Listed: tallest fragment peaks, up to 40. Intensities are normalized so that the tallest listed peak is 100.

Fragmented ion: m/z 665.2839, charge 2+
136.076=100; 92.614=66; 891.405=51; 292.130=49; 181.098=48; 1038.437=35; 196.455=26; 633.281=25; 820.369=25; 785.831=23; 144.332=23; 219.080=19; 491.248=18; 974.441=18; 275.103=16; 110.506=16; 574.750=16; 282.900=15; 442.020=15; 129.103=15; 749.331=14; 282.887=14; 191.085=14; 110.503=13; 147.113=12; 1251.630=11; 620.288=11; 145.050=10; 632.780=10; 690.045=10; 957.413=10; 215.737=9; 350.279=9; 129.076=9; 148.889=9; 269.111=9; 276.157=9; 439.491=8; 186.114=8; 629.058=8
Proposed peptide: YQM[+15.9949]AAEEGSAEK, confident, 99%
Modifications: oxidation on M3; Chemical formula: C54H84N14O23S; Precursor mass error: -1.7 ppm; Share of listed intensity explained: 51%; Bond coverage: 8 of 11; Organism: Sparus aurata; Neutral mass: 1328.553 Da; Order not shown by the fragments: Y1-Q2, G8-A10
Fragment matches: 147.113 [y1], 276.157 [y2], 491.248 [y5], 620.288 [y6], 749.331 [y7], 820.369 [y8], 891.405 [y9], 1038.437 [y10], 292.130 [b2], 129.103 [y1-H2O], 974.441 [y10-CH4SO], 574.750 [y11-H2O^2], 275.103 [b2-NH3], 191.085 [int. M[+15.9949]A-CO], 219.080 [int. M[+15.9949]A], 136.076 [immonium Y]

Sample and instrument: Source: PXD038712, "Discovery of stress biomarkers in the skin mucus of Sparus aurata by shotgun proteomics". The sample derives from Sparus aurata. The sample: material: skin mucus; treatment: hypoxia. Proteins were digested with trypsin. Measurements were performed with Q Exactive as the instrument.